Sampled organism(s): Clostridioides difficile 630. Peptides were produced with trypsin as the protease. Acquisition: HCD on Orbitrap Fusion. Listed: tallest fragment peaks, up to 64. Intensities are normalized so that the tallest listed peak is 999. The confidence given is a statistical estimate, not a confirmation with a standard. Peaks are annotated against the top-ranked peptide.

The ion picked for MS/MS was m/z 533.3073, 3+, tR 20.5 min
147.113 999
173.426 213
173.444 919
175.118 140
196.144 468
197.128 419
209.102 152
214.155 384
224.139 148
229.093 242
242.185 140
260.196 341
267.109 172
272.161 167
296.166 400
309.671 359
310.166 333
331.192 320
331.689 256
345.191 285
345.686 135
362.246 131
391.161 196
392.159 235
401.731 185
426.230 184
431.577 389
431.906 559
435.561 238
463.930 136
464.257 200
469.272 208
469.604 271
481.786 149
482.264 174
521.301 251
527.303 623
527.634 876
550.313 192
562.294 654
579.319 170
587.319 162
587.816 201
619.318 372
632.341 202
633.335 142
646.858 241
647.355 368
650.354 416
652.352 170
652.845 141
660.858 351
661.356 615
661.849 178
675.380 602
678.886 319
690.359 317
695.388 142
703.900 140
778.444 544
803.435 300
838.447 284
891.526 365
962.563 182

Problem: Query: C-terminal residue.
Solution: K (lysine).

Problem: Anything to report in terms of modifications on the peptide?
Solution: None to report.

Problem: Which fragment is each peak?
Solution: 147.113 = y1 +K; 260.196 = y2 +I; 521.301 = y4 +NF; 650.354 = y5 +E; 778.444 = y6 +K; 891.526 = y7 +L; 962.563 = y8 +A; 481.786 = y8^2+; 550.313 = y9^2+ +H; 678.886 = y11^2+ +KE; 242.185 = y2-H2O; 632.341 = y5-H2O; 224.139 = b2-H2O; 482.264 = b4-NH3; 619.318 = b5-NH3; 309.671 = b5-H2O^2+; 310.166 = b5-NH3^2+; 690.359 = b6-NH3; 345.191 = b6-H2O^2+; 345.686 = b6-NH3^2+; 803.435 = b7-NH3; 401.731 = b7-H2O^2+; 587.319 = b10-H2O^2+; 587.816 = b10-NH3^2+; 660.858 = b11-H2O^2+; 661.356 = b11-NH3^2+; 214.155 = a2; 527.303 = p-H2O^3+; 527.634 = p-NH3^3+; 209.102 = internal-HA; 267.109 = internal-EH; 391.161 = internal-ENF

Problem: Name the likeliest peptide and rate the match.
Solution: QIKEHALKENFIK [0.99]

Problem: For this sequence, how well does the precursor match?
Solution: Taking 533.3069 as the calculated m/z, the error equals +0.8 ppm.

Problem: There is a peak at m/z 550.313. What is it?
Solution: Assignment for m/z 550.313: y9^2+, i.e. the last 9 residues (HALKENFIK), charge 2+.

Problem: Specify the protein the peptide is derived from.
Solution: Lon protease (lon, Q180E4), residues 517 to 529.

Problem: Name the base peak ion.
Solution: The peak at m/z 147.113 is y1: the last residue (K), charge 1+.